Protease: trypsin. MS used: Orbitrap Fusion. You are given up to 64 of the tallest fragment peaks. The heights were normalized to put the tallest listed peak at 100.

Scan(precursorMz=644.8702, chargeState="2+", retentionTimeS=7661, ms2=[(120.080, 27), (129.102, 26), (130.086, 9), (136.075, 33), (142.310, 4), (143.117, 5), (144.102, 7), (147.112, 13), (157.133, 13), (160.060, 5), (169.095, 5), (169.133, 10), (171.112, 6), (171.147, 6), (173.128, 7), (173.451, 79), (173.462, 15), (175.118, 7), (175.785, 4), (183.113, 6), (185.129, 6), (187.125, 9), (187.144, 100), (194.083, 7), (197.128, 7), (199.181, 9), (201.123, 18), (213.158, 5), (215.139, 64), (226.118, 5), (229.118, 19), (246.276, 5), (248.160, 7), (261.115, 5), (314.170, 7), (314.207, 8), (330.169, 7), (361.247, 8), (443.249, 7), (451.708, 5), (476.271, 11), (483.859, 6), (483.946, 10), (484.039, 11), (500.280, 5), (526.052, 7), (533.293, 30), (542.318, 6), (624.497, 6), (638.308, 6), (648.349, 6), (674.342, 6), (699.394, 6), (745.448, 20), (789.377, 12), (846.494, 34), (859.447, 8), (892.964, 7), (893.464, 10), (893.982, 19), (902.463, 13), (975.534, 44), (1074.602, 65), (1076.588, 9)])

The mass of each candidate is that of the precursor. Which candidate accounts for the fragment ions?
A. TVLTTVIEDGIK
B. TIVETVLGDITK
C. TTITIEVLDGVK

B
For the b and y ions, the match counts are 4 for A, 12 for B and 1 for C.

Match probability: 99%
Matched peaks: y1-H2O = 129.102 | y1-NH3 = 130.086 | internal LG-CO = 143.117 | y1 = 147.112 | internal LG = 171.112 | internal TV-CO = 173.128 | internal TV-H2O = 183.113 | a2 = 187.144 | b2-H2O = 197.128 | internal TV = 201.123 | internal IV = 213.158 | b2 = 215.139 | internal VE = 229.118 | y2 = 248.160 | b3 = 314.207 | y3 = 361.247 | b4 = 443.249 | y4 = 476.271 | y5 = 533.293 | y7 = 745.448 | y8 = 846.494 | y9 = 975.534 | y10 = 1074.602